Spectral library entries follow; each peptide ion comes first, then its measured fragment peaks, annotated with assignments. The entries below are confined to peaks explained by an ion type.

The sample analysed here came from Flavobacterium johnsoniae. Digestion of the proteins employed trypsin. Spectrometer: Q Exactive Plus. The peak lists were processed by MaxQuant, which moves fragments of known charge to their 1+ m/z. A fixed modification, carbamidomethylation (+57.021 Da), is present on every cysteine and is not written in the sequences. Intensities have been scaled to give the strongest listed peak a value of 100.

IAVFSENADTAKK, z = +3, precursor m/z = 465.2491
963.473,100[y9] 129.102,85[y1-H2O] 120.081,80[immonium F] 1110.542,75[y10] 185.128,53[b2] 157.134,46[a2] 747.400,29[y7] 876.439,24[y8]
447.292,18[y4] 147.113,17[y1] 633.358,14[y6] 562.320,13[y5] 858.438,11[y8-H2O] 1280.645,10[y12] 275.208,10[y2]
Match confidence: 99%

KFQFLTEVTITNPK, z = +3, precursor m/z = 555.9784
120.081,100[immonium F] 673.390,56[y6] 129.102,55[y1-H2O] 187.144,28[int LT-CO] 572.341,27[y5] 894.469,25[b7] 459.257,24[y4] 244.166,22[y2]
147.113,20[y1] 215.139,19[int LT] 130.086,16[y1-NH3] 551.293,11[b4] 664.385,11[b5] 772.453,10[y7] 201.123,10[int VT] 173.128,9[int VT-CO]
876.459,8[b7-H2O] 358.208,8[y3] 747.417,8[b6-H2O] 183.113,8[int VT-H2O]
Match confidence: 99%

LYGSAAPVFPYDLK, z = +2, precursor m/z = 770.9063
978.528,100[y8] 635.340,62[y5] 249.160,43[a2] 136.076,38[immonium Y] 1264.657,31[y12] 782.408,27[y6] 1049.565,23[y9] 277.154,16[b2]
1120.604,12[y10] 719.338,10[int PVFPYD] 376.148,10[int PYD] 287.134,9[int GSAA] 344.197,7[int PVF] 198.087,7[int GSA-H2O] 260.197,6[y2] 334.176,6[b3]
489.233,5[int PYDL] 523.219,5[int FPYD] 1207.635,5[y11] 197.128,5[int PV] 375.224,5[y3] 545.271,5[b6-H2O] 216.098,5[int GSA] 290.113,4[int YGS-H2O]
881.474,4[y7] 617.328,4[y5-H2O] 308.123,4[int YGS] 764.399,4[y6-H2O]
Match confidence: 99%